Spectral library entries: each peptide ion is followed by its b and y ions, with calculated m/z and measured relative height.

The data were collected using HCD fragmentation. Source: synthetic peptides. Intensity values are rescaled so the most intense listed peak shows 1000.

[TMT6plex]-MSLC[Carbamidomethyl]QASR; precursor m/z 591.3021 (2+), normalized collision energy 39
175.119;1000[y1] 262.151;100[y2] 361.211;250[b1] 448.243;370[b2] 461.247;120[y4] 561.327;620[b3] 621.277;140[y5] 721.357;380[b4] 734.361;100[y6] 821.393;470[y7]
849.416;300[b5] 920.453;160[b6] 1007.485;190[b7]

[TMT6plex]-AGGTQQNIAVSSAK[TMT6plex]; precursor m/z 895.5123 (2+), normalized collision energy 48
301.207;1000[b1] 358.229;680[b2] 376.276;830[y1] 415.250;830[b3] 447.313;380[y2] 516.298;810[b4] 534.345;310[y3] 621.377;430[y4] 644.357;680[b5] 720.445;160[y5]
745.412;50[y13 2+] 772.415;490[b6] 791.482;170[y6] 886.458;760[b7] 999.542;120[b8] 1070.579;80[b9]

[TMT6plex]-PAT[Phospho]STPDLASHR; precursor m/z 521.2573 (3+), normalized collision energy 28
175.119;40[y1] 235.627;20[y4 2+] 292.169;50[y5 2+] 398.209;1000[y7 2+] 398.260;40[b2] 399.210;190[y3] 448.733;20[y8 2+] 470.247;230[y4] 492.249;10[y9 2+] 583.331;150[y5]
666.306;10[b4] 698.358;130[y6] 767.354;80[b5] 795.411;300[y7] 979.434;40[b7]

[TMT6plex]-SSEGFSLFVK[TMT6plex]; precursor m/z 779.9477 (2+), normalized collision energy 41
317.202;440[b1] 376.276;950[y1] 404.234;320[b2] 475.344;480[y2] 533.277;550[b3] 590.298;560[b4] 622.413;460[y3] 735.497;160[y4] 737.367;580[b5] 822.529;180[y5]
824.399;1000[b6] 937.483;490[b7] 969.597;40[y6] 1026.619;90[y7] 1084.551;320[b8] 1155.661;50[y8] 1183.620;80[b9] 1242.693;40[y9]

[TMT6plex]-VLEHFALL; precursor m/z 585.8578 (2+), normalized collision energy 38
245.186;30[y2] 329.239;30[b1] 354.716;1000[b4 2+] 428.250;270[b5 2+] 442.323;40[b2] 463.768;180[b6 2+] 571.365;320[b3] 708.424;150[b4]

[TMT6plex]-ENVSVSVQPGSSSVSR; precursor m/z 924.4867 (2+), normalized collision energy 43
175.119;530[y1] 262.151;130[y2] 359.213;700[b1] 361.219;110[y3] 448.251;80[y4] 473.256;1000[b2] 535.283;60[y5] 572.324;500[b3] 659.356;580[b4] 679.337;40[y7]
758.425;360[b5] 776.390;530[y8] 845.457;450[b6] 904.448;100[y9] 944.525;160[b7] 1003.517;80[y10] 1072.584;230[b8] 1090.549;220[y11] 1189.617;70[y12] 1276.649;220[y13]
1375.718;80[y14] 1489.760;110[y15]

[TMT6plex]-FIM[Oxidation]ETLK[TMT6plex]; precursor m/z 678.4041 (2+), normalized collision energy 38
376.276;580[y1] 377.239;1000[b1] 489.360;260[y2] 490.323;430[b2] 590.407;290[y3] 719.450;160[y4] 766.401;30[b4] 866.485;30[y5] 867.448;40[b5] 979.570;40[y6]

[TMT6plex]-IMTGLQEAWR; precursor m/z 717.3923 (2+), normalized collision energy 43
175.119;1000[y1] 343.254;660[b1] 345.172;30[y5 2+] 361.198;170[y2] 432.235;460[y3] 474.295;310[b2] 561.278;70[y4] 575.342;180[b3] 632.364;700[b4] 689.337;40[y5]
745.448;380[b5] 802.421;30[y6] 859.442;100[y7] 873.507;180[b6] 960.490;110[y8] 1002.549;160[b7] 1073.586;50[b8] 1091.530;200[y9] 1259.666;40[b9]